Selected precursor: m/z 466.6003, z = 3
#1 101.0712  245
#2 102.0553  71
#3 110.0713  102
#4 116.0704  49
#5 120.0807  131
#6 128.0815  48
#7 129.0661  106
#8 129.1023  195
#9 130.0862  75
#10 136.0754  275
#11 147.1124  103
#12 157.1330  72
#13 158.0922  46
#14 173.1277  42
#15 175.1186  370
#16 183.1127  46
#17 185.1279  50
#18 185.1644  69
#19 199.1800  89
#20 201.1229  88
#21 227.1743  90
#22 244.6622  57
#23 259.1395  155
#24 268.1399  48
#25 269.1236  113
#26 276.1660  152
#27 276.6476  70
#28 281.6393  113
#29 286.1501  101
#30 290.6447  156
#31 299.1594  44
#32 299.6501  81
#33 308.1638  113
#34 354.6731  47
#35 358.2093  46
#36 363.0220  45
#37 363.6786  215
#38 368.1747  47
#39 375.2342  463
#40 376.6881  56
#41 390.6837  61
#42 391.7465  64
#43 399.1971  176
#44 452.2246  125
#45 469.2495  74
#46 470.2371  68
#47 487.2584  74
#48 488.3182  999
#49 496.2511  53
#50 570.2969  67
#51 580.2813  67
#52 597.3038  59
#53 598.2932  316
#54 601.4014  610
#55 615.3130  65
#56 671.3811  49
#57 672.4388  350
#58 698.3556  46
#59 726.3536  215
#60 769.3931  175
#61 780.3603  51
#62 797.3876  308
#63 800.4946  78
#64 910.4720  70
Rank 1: ERPSQQAILVTR
Probability correct: 99%
Modified residues: none; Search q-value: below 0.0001; Source protein: Uncharacterized protein (AXG93_638s1510, A0A176W6D0); Residues: 99-110; Protein's organism: Marchantia polymorpha; Stretches of unproven order: E1-R2, P3-S4
Annotation: y1 (175.1186), y2 (276.1660), y3 (375.2342), y4 (488.3182), y4^2 (244.6622), y5 (601.4014), y6 (672.4388), y7 (800.4946), b2 (286.1501), b4 (470.2371), b5 (598.2932), b5^2 (299.6501), b6 (726.3536), b6^2 (363.6786), b7 (797.3876), b7^2 (399.1971), b8 (910.4720), y1-NH3 (158.0922), y2-NH3 (259.1395), y3-NH3 (358.2093), y7-H2O^2 (391.7465), b2-H2O (268.1399), b2-NH3 (269.1236), b4-H2O (452.2246), b5-H2O (580.2813), b5-H2O^2 (290.6447), b6-H2O^2 (354.6731), b7-NH3 (780.3603), b7-NH3^2 (390.6837), a1 (102.0553), a5 (570.2969), a6 (698.3556), a7 (769.3931), AI-CO internal (157.1330), VT-CO internal (173.1277), VT-H2O internal (183.1127), AI internal (185.1279), IL-CO internal (199.1800), VT internal (201.1229), IL internal (227.1743), RPSQ internal (469.2495), imm(Q) (101.0712)

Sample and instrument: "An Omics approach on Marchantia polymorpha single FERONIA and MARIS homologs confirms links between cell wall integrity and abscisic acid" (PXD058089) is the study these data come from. The biological material was derived from Marchantia polymorpha. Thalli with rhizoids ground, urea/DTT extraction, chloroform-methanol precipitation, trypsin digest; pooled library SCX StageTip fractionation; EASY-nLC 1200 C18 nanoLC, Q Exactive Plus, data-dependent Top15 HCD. Recorded for this sample: run type: fraction series; material: thallus with rhizoids; pooled conditions: Tak-1, Tak-2, Mpfer-1, Mpmri-1; extract: strong cation exchange fractionation; fraction: SCX fraction 8. The digest was prepared with trypsin. Spectra were acquired by HCD fragmentation; the instrument was Q Exactive Plus.